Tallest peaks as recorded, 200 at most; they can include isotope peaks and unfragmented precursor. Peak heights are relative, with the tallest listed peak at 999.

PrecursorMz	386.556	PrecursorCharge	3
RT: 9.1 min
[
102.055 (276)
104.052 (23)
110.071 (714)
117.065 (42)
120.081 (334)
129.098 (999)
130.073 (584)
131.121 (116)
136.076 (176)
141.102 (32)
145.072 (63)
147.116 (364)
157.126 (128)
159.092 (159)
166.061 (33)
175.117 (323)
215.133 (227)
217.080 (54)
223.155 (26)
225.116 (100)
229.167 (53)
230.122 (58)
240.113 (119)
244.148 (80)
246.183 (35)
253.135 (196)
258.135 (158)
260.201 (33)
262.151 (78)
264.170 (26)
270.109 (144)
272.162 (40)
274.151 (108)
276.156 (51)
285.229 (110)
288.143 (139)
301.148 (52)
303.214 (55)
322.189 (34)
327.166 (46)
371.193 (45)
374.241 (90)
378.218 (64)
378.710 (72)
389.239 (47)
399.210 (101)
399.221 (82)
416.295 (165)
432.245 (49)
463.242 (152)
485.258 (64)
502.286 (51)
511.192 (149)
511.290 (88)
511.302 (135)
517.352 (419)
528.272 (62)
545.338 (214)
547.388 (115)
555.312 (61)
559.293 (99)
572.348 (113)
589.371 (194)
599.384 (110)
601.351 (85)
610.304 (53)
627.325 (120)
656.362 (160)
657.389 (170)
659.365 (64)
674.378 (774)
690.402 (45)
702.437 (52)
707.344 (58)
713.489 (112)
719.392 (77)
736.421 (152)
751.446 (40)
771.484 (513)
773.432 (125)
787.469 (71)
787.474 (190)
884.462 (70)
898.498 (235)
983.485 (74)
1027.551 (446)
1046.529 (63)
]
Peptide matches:
1) LQEIEELRK, 99%
PTMs: none | Chemical formula: C50H88N14O17 | Monoisotopic mass: 1156.6452 Da | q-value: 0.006 | Measured neutral mass: 1156.646 Da | Residues whose order the peaks leave open: L1-E3
Peak labels:
mz,ion
674.38,y5
1027.55,y8-NH3
147.12,y1
102.06,immonium E
898.50,y7-H2O
545.34,y4
416.30,y3
656.36,y5-H2O
787.47,y6
303.21,y2
371.19,b3
264.17,y4-H2O 2+

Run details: Proteins were proteolysed with trypsin.